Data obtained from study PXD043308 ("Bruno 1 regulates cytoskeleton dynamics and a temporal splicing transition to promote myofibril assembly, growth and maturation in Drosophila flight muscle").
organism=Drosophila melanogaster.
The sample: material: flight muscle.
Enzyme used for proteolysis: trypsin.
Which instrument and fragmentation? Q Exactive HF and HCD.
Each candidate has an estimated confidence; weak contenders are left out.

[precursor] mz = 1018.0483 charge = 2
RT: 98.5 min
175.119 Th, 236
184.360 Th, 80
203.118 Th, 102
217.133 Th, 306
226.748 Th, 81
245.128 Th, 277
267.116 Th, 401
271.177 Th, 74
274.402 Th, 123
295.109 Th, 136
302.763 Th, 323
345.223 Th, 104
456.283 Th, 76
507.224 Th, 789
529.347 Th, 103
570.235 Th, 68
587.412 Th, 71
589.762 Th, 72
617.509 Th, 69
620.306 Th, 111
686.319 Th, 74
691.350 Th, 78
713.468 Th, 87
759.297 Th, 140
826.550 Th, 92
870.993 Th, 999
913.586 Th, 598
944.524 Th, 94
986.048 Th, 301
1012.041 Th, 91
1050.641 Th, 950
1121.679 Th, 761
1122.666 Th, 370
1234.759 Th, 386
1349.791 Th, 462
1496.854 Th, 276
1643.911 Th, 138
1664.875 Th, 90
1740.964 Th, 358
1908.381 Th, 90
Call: M(+15.99)FPFFDIAHSLLAALAVR (confident)
Modifications: oxidation on M1; Chemical formula: C97H147N23O23S; Explained intensity: 79%; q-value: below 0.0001; Residues whose order the peaks leave open: L12-A13, A14-L15, A16-V17
Ions assigned: y1 = 175.119, y3 = 345.223, y5 = 529.347, y7 = 713.468, y8 = 826.550, y9 = 913.586, y10 = 1050.641, y11 = 1121.679, y12 = 1234.759, y13 = 1349.791, y14 = 1496.854, y15 = 1643.911, y16 = 1740.964, y16++ = 870.993, y17++ = 944.524, b2 = 295.109, a2 = 267.116, parent-CH4SO++ = 986.048, internal FP-CO = 217.133, internal FP = 245.128, internal PFFD = 507.224, internal PFFDI = 620.306